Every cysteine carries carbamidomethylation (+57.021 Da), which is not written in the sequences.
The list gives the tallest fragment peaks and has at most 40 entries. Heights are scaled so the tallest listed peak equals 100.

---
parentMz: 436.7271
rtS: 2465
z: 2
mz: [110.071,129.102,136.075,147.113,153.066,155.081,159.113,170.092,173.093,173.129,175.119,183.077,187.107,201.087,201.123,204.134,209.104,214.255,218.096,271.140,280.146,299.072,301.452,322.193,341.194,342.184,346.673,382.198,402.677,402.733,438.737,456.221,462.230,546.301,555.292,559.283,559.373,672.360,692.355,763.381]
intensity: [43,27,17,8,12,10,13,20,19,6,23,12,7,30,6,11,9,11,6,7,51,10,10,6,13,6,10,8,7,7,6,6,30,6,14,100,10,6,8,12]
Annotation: y1 +R at 175.119, y4 +GTE at 462.230, y5 +P at 559.283, y5^2+ at 280.146, y6 +L at 672.360, b2 +EA at 201.087, y5-H2O^2+ at 271.140, b2-H2O at 183.077, a2 at 173.093, internal PG at 155.081
Peptide call: EALPGTER
Certainty: 95%
Modifications: none | Molecular formula: C36H61N11O14 | Theoretical neutral mass: 871.4399 Da | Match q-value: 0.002 | Observed mass: 871.440 Da

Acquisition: Derived from Sus scrofa domesticus. Proteolysis: trypsin. These are HCD spectra acquired on Q Exactive HF.